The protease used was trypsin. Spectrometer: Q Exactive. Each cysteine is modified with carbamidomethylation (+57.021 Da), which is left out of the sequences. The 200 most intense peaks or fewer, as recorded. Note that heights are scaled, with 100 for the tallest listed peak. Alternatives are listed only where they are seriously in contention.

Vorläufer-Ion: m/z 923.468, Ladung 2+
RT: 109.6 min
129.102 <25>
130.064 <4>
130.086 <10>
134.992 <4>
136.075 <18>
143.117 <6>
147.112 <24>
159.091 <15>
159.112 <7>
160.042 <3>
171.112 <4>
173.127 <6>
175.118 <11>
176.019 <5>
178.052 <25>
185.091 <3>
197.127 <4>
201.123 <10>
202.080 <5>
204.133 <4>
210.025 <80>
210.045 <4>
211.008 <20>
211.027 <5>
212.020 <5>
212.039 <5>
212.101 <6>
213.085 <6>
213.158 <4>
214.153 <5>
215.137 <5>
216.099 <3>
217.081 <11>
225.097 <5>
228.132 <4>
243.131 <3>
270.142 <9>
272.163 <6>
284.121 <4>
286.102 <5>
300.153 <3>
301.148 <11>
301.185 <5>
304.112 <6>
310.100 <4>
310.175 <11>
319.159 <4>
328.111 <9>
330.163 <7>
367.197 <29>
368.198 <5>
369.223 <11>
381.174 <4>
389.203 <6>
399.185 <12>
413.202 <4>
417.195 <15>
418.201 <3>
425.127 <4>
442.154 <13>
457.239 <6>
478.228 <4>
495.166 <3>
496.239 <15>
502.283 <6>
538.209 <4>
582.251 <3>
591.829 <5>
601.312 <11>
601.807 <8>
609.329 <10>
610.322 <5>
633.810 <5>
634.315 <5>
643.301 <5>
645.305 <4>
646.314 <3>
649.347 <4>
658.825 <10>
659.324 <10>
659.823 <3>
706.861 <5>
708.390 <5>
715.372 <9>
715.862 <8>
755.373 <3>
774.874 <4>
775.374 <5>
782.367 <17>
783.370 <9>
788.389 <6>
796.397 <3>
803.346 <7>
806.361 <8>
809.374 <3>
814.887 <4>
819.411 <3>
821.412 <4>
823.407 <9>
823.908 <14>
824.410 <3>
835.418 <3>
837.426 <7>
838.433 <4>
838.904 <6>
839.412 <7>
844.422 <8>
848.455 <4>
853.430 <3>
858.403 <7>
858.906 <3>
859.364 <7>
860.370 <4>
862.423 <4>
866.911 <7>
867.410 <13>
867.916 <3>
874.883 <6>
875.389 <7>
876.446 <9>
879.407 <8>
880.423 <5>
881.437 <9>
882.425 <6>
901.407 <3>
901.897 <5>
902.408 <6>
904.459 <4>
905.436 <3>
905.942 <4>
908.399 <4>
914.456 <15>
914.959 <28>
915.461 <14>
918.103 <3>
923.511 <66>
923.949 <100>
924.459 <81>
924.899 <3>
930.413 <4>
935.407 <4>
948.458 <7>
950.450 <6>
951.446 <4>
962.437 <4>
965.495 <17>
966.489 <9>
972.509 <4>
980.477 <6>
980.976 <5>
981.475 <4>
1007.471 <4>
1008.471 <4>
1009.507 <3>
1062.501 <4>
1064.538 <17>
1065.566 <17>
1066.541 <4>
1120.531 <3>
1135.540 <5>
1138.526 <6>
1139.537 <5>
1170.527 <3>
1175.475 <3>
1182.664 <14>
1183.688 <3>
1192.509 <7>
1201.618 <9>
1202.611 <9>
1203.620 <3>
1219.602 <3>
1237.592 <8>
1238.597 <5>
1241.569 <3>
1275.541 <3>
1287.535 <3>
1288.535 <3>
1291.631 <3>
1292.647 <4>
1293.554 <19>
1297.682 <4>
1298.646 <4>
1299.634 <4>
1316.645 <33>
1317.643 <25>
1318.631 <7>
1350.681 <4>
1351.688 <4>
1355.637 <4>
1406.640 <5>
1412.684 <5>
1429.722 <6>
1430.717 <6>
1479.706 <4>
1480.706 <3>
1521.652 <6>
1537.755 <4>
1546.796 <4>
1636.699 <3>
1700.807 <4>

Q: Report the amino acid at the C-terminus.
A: Residue: lysine (K).

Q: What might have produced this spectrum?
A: LSSELN[Deamidated]HVQEVLEGYK [almost certain, 99%]

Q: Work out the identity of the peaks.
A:
129.10,y1-H2O
130.09,y1-NH3
136.08,immonium Y
147.11,y1
173.13,a2
201.12,b2
270.14,b3-H2O
286.10,int SSE-H2O
300.15,int LEG
304.11,int SSE
310.18,y2
330.16,int SEL
367.20,y3
368.20,y3 isotope
389.20,a4
399.19,b4-H2O
417.20,b4
418.20,b4 isotope
478.23,y4-H2O
496.24,y4
601.31,y10++
609.33,y5
645.31,b6
646.31,b6 isotope
658.83,y11++
659.32,y11++ isotope
659.82,y11++ 2nd isotope
706.86,y12-NH3++
708.39,y6
715.37,y12++
782.37,b7
783.37,b7 isotope
814.89,y14-NH3++
819.41,y7-H2O
823.41,y14++
823.91,y14++ isotope
824.41,y14++ 2nd isotope
837.43,y7
838.43,y7 isotope
858.40,y15-NH3++
858.91,y15-NH3++ isotope
866.91,y15++
867.41,y15++ isotope
867.92,y15++ 2nd isotope
881.44,b8
914.46,precursor-H2O++
914.96,precursor-NH3++
915.46,precursor-NH3++ isotope
948.46,y8-NH3
965.50,y8
1009.51,b9
1120.53,b10-H2O
1138.53,b10
1139.54,b10 isotope
1201.62,y10
1202.61,y10 isotope
1203.62,y10 2nd isotope
1219.60,b11-H2O
1237.59,b11
1238.60,b11 isotope
1298.65,y11-H2O
1316.65,y11
1317.64,y11 isotope
1350.68,b12
1351.69,b12 isotope
1412.68,y12-NH3
1429.72,y12
1430.72,y12 isotope
1479.71,b13
1480.71,b13 isotope

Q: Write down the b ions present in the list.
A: b2, b4, b6, b7, b8, b9, b10, b11, b12 and b13.

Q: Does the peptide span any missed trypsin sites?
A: None were missed.

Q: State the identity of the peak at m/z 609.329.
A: The peak at m/z 609.329 is assigned to y5, which represents the last 5 residues (LEGYK), charge 1+.

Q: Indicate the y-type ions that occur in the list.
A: y1, y2, y3, y4, y5, y6, y7, y8, y10, y11, y12, y14 and y15.